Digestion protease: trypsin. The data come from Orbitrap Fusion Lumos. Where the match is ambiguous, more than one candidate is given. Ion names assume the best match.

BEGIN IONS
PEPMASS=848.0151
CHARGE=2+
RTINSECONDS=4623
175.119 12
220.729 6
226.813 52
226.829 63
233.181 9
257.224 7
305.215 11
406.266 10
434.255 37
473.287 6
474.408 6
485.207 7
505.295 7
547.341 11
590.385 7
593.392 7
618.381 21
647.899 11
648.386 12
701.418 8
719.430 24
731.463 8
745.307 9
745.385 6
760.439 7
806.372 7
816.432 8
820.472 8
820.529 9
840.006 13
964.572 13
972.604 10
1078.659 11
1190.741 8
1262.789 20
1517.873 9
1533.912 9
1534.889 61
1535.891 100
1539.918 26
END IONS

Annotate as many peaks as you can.
175.119,y1+
473.287,y4+
964.572,y9+
1190.741,y11+
434.255,b1+
505.295,b2+
618.381,b3+
731.463,b4+
972.604,b7+
406.266,a1+
590.385,a3+
305.215,tag ion

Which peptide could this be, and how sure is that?
(+304.21)-EALIGLAHIAVQR
Conf.: confident

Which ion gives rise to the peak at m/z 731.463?
m/z 731.463 is due to b4+, that is, the first 4 residues (EALI), charge 1+.

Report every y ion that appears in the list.
y1, y4, y9 and y11.

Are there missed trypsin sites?
Count: 0.